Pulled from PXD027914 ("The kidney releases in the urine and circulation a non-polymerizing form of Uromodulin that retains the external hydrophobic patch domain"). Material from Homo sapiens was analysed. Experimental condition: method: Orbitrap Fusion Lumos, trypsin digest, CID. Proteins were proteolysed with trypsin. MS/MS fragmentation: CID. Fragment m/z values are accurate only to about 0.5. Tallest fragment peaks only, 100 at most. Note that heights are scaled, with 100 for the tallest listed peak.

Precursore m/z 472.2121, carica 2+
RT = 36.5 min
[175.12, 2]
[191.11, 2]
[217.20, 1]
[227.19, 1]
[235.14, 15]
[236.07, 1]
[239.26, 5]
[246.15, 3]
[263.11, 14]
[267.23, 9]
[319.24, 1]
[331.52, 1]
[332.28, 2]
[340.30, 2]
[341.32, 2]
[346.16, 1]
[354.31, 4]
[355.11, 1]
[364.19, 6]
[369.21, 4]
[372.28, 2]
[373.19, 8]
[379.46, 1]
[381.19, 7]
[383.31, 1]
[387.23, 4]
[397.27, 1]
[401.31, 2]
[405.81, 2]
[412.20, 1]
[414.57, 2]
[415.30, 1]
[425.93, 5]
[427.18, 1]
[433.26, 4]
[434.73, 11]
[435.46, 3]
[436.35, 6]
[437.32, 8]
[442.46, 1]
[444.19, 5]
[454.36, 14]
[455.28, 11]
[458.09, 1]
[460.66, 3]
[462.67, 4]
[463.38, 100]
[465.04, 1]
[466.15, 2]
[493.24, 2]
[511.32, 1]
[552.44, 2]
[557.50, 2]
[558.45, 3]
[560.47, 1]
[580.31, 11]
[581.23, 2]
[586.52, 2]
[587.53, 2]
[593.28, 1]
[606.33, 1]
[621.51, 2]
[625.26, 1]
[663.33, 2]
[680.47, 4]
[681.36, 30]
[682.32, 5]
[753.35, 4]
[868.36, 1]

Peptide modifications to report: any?
Negative.

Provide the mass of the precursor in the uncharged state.
Applying (m/z − 1.00728) × 2 yields 942.410 Da.

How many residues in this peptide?
It has 8 residues.

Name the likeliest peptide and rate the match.
- DFTFNKDG (99%)

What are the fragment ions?
a2 = 235.14; b2-NH3 = 246.15; b2 = 263.11; y6++ = 341.32; b3 = 364.19; y4 = 433.26; b7++ = 434.73; precursor-H2O++ = 463.38; b4-H2O = 493.24; y5 = 580.31; y5 isotope = 581.23; y6-H2O = 663.33; y6 = 681.36; y6 isotope = 682.32; b6 = 753.35

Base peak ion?
The peak at m/z 463.38 is the ion precursor-H2O++, which here means the whole peptide after loss of water.

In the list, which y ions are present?
y4, y5 and y6.